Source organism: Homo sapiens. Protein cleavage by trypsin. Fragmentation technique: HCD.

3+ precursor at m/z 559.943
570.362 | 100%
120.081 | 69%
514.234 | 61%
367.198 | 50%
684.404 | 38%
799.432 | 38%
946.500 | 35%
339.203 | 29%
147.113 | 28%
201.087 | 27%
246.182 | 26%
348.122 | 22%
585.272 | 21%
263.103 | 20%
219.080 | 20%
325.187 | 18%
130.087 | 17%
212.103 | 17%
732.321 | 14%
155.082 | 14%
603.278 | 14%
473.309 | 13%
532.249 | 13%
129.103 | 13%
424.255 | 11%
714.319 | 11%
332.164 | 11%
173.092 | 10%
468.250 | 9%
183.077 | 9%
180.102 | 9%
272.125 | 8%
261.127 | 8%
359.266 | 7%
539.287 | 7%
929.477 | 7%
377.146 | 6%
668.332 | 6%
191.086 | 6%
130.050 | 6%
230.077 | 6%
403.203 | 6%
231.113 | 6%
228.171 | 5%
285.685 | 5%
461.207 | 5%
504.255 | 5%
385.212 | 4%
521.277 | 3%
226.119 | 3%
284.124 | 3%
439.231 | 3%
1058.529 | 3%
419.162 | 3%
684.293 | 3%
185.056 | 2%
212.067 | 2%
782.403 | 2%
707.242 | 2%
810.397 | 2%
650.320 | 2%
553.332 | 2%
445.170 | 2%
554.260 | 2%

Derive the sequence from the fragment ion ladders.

Precursor m/z 559.943, charge 3+, neutral mass 1676.807 Da.

Take water plus a proton (19.018) as the start and read the y series from the C-terminus:
y1 147.113: +128.095 = K
y2 246.182: +99.069 = V
y3 359.266: +113.084 = L/I
y4 473.309: +114.043 = N
y5 570.362: +97.053 = P
y6 684.404: +114.042 = N
y7 799.432: +115.028 = D
y8 946.500: +147.068 = F
How far from the last y ion to MH+? 731.31 = a stretch that the mass alone does not identify

b ladder as read from the N-terminus, with a proton (1.007) as the base:
b2 201.087: +200.080 = a gap (could be A + E, in either order)
b3 272.125: +71.038 = A
b4 385.212: +113.087 = L/I
b5 532.249: +147.037 = M(+15.99)
b6 603.278: +71.029 = A
b7 732.321: +129.043 = E

Result: (200.080 Da)ALM[Oxidation]AEFDNPNLVK, incomplete where a mass is shown. Read L as L or I.

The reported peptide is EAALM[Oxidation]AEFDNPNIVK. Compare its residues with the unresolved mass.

The gap of 200.080 is EA, calculated 200.080.
The peptide's calculated mass is 1676.808 Da.

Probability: 0.99
Labelled peaks: Imm-F = 120.081, y1-18 = 129.103, y1-17 = 130.087, y1 = 147.113, a2 = 173.092, b2-18 = 183.077, int M[Oxidation]A-28 = 191.086, b2 = 201.087, int NP = 212.103, int M[Oxidation]A = 219.080, y2-18 = 228.171, int DN = 230.077, y2 = 246.182, int LM[Oxidation] = 261.127, int FD = 263.103, b3 = 272.125, y5(2+) = 285.685, int PNI = 325.187, int ALM[Oxidation] = 332.164, int M[Oxidation]AE = 348.122, y3 = 359.266, b4-18 = 367.198, int FDN = 377.146, b4 = 385.212, int AALM[Oxidation] = 403.203, int PNIV = 424.255, int NPNI = 439.231, int LM[Oxidation]AE = 461.207, b5-64 = 468.250, y4 = 473.309, b5-18 = 514.234, b5 = 532.249, b6-64 = 539.287, y5-17 = 553.332, y5 = 570.362, b6-18 = 585.272, b6 = 603.278, y6 = 684.404, b7-18 = 714.319, b7 = 732.321, y7-17 = 782.403, y7 = 799.432, y8-17 = 929.477, y8 = 946.500